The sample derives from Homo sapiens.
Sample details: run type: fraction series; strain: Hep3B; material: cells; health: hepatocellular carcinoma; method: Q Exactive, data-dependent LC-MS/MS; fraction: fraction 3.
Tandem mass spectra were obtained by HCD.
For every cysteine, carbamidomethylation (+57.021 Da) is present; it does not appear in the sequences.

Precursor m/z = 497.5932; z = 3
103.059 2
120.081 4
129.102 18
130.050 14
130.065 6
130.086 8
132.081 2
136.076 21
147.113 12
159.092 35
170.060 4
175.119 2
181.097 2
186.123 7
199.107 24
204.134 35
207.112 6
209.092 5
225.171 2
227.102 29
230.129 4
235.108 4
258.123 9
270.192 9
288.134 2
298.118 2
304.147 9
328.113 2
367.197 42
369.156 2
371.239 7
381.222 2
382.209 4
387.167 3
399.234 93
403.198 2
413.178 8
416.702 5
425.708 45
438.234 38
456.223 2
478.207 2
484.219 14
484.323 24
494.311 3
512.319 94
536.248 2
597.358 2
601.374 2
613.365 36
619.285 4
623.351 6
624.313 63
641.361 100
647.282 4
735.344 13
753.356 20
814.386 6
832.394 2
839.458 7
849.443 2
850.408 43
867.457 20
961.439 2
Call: RLEIEPEWAYGK
Est. probability: 99%
Modified residues: none
Formula: C69H103N17O20
Calculated monoisotopic mass: 1489.7565 Da
Matched intensity: 93%
Bonds covered: 10 of 11
From protein: Peptidyl-prolyl cis-trans isomerase FKBP3 (FKBP3, Q00688)
Protein positions: 189-200
Organism: Homo sapiens
Precursor neutral mass: 1489.758 Da
Residues whose order the peaks leave open: R1-L2
Marked peaks: y1-H2O = 129.102 | y1-NH3 = 130.086 | imm(Y) = 136.076 | y1 = 147.113 | imm(W) = 159.092 | y2-H2O = 186.123 | int EP-CO = 199.107 | y2 = 204.134 | int AY-CO = 207.112 | int EP-H2O = 209.092 | int EP = 227.102 | int WA-CO = 230.129 | int AY = 235.108 | int WA = 258.123 | b2 = 270.192 | y5-NH3++ = 304.147 | y3 = 367.197 | int EWA-H2O = 369.156 | a3 = 371.239 | b3-H2O = 381.222 | b3-NH3 = 382.209 | int EWA = 387.167 | b3 = 399.234 | y7-H2O++ = 416.702 | y7++ = 425.708 | y4 = 438.234 | int WAYG = 478.207 | int PEWA = 484.219 | a4 = 484.323 | b4-H2O = 494.311 | b4 = 512.319 | a5 = 613.365 | b5-H2O = 623.351 | y5 = 624.313 | b5 = 641.361 | int PEWAY = 647.282 | y6-H2O = 735.344 | y6 = 753.356 | y7-H2O = 832.394 | a7 = 839.458 | b7-H2O = 849.443 | y7 = 850.408 | b7 = 867.457 | y8-H2O = 961.439